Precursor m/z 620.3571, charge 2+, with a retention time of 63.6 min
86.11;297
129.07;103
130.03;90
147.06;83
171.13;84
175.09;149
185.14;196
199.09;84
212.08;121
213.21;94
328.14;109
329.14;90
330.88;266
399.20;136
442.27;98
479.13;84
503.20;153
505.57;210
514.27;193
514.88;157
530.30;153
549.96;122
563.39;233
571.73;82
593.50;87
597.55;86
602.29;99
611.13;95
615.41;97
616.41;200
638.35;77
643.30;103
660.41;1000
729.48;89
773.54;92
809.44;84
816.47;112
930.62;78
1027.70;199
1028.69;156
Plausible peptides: {"IVPNSLLGDVGR": "99%"}
Precursor mass error: +1.1 ppm | Intensity explained: 25% | Protein: Transmembrane protein (TGME49_232020, S8GAT4) | Protein positions: 685-696 | Taxon: Toxoplasma gondii | Observed mass: 1238.700 Da | Residues whose order the peaks leave open: I1-V2, G8-G11
Fragment ions: y1 175.09, y5 503.20, y6 616.41, y7 729.48, y8 816.47, y9 930.62, y10 1027.70, y10(2+) 514.27, a2 185.14, y10 isotope 1028.69

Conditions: The sample material stems from Toxoplasma gondii. Proteolytic enzyme: trypsin. Instrument = Orbitrap Eclipse. Expect fragment mass errors of up to 0.5 m/z.